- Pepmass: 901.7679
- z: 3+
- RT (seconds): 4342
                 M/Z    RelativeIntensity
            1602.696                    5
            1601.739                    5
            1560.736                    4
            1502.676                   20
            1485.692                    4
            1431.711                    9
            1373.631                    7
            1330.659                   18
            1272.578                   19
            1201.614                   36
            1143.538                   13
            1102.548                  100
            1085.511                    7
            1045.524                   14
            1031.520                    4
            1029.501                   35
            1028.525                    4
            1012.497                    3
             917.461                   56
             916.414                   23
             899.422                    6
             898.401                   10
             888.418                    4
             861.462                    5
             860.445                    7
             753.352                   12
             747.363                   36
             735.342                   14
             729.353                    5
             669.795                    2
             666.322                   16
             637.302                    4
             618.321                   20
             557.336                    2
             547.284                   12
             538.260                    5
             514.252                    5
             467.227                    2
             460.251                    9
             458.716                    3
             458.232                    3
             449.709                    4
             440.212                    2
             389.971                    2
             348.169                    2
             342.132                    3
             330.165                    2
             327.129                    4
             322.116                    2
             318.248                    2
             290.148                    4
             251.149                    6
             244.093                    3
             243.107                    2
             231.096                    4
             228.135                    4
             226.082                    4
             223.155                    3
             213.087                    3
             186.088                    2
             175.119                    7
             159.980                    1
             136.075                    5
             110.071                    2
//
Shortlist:
  HIDTAQSYLNETEVGQGIEASGIDR	99%
Formula: C113H179N33O44 | Calculated mass: 2702.2784 Da | Explained intensity: 90% | Bonds covered: 21 of 24 | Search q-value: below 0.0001
Peaks accounted for: y11 (1102.548); y9 (917.461); y12 (1201.614); y7 (747.363); b9 (1029.501); b8 (916.414); b13 (1502.676); y6 (618.321); b11 (1272.578); y13 (1330.659); b6 (666.322); b7-H2O (735.342); y10 (1045.524); b10 (1143.538); b7 (753.352); y5 (547.284); b8-H2O (898.401); y14 (1431.711); y4 (460.251); y1 (175.119); b12 (1373.631); y11-NH3 (1085.511); y8 (860.445); b2 (251.149); b5 (538.260); immonium Y (136.075); b14 (1601.739); y7-H2O (729.353); b8-H2O^2 (449.709); internal-LN (228.135); y15 (1560.736); a8 (888.418); y2 (290.148); internal-NE-H2O (226.082); internal-ET (231.096); internal-NE (244.093); internal-ET-H2O (213.087); b8^2 (458.716); a2 (223.155); b4 (467.227); b3-H2O (348.169); internal-GQG (243.107); internal-IDT (330.165); internal-GQ (186.088); immonium H (110.071)

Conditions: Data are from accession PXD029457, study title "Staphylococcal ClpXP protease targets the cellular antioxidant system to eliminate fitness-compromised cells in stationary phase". Sample origin: Staphylococcus aureus. Digestion: trypsin. What were the spectra measured on? Orbitrap Fusion Lumos.